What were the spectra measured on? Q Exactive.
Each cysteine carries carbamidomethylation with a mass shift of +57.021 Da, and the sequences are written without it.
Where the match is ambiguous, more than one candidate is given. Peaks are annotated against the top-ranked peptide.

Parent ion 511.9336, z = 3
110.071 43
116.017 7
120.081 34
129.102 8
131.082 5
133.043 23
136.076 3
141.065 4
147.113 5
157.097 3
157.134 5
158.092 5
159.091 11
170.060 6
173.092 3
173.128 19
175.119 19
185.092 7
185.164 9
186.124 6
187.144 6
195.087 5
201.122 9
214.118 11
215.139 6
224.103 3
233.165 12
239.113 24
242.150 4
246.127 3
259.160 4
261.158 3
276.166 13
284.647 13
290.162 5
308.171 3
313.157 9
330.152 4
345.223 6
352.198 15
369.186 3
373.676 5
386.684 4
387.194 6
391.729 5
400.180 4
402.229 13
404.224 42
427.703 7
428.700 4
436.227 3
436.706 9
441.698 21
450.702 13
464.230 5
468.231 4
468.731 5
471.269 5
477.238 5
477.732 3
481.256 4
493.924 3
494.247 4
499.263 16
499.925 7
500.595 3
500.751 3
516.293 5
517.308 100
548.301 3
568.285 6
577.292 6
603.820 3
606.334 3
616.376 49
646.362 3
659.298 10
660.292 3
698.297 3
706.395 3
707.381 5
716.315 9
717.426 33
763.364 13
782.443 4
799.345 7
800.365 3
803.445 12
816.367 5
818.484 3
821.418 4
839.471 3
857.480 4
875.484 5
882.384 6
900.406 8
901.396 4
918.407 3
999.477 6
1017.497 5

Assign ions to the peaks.
* 175.119 = y1
* 276.166 = y2
* 404.224 = y3
* 517.308 = y4
* 259.160 = y4++
* 616.376 = y5
* 717.426 = y6
* 818.484 = y7
* 875.484 = y8
* 239.113 = b2
* 352.198 = b3
* 499.263 = b4
* 659.298 = b5
* 330.152 = b5++
* 716.315 = b6
* 918.407 = b8
* 1017.497 = b9
* 158.092 = y1-NH3
* 387.194 = y3-NH3
* 857.480 = y8-H2O
* 481.256 = b4-H2O
* 698.297 = b6-H2O
* 799.345 = b7-H2O
* 400.180 = b7-H2O++
* 900.406 = b8-H2O
* 450.702 = b8-H2O++
* 999.477 = b9-H2O
* 471.269 = a4
* 173.128 = TV-CO internal
* 187.144 = TL-CO internal
* 201.122 = TV internal
* 215.139 = TL internal
* 233.165 = LF-CO internal
* 242.150 = IQ internal
* 261.158 = LF internal
* 110.071 = imm. H
* 120.081 = imm. F
* 133.043 = imm. C(cam)
* 660.292 = b5 13C
* 901.396 = b8-H2O 13C

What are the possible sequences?
HTLFCGTTVIQTR
Chance of being right: 0.99
Alternative assignments: none found